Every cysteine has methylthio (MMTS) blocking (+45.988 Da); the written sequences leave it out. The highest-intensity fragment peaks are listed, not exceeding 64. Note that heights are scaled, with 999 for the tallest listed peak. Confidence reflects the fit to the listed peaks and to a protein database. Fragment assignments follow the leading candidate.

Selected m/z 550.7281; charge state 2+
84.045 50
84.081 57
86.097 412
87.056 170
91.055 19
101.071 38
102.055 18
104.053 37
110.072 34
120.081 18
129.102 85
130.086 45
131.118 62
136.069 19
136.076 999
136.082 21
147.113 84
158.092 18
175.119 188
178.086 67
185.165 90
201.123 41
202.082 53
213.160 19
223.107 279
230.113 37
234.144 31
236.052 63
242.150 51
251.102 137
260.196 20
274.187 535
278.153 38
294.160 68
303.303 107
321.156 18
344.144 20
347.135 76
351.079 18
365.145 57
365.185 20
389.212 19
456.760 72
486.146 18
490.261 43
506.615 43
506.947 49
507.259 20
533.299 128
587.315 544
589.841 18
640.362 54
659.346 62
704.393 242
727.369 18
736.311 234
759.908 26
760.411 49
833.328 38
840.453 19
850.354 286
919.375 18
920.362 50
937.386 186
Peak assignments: Imm-N (87.056) | Imm-Y (136.076) | y1-NH3 (158.092) | y1 (175.119) | int SN (202.082) | a2 (223.107) | b2 (251.102) | y2 (274.187) | y5²⁺ (294.160) | b3-H2O (347.135) | int SNC (351.079) | b3 (365.145) | y3 (389.212) | y4 (490.261) | y5 (587.315) | y6 (736.311) | y7-NH3 (833.328) | y7 (850.354) | y8-H2O (919.375) | y8-NH3 (920.362) | y8 (937.386)
Top candidate: YSNCPTDVR
Confidence in the match: near certain
Mods: only the fixed ones
Formula: C44H69N13O16S2
Calculated monoisotopic mass: 1099.4427 Da
Error: -0.9 ppm
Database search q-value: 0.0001
Organism: Mus musculus

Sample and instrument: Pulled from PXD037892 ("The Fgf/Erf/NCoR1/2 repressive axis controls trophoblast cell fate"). Sample: Mus musculus. The sample: strain: TSGFP trophoblast stem cell line; material: trophoblast stem cells; genotype: Tbl1x-3xFlag overexpression; treatment: PD0325901; dose: 3 µM; extract: anti-FLAG co-immunoprecipitation of nuclear extract, on-bead digest; method: Q Exactive HF. The digesting enzyme was trypsin. Peptide fragmentation: HCD.